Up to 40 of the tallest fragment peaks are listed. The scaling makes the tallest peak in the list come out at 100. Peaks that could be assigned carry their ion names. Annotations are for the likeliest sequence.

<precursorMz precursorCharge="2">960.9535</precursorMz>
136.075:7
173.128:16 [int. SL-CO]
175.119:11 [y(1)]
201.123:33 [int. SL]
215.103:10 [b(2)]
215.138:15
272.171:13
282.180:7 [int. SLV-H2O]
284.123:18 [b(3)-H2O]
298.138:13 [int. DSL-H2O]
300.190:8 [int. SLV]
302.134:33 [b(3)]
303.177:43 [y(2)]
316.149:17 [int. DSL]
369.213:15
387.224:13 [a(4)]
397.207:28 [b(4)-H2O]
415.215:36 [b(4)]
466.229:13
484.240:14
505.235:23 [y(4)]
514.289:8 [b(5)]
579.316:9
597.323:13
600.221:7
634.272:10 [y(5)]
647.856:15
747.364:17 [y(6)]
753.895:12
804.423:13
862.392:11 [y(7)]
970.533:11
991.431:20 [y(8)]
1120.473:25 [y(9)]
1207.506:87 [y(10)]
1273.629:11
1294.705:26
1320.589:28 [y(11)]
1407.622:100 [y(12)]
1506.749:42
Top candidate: VDSLVSLSEEDLESDQR - 0.99
Theoretical neutral mass: 1919.8960 Da
Organism: Homo sapiens

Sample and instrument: The study's record names Homo sapiens and Mus musculus. Proteolysis was carried out with trypsin. MS instrument: Q Exactive.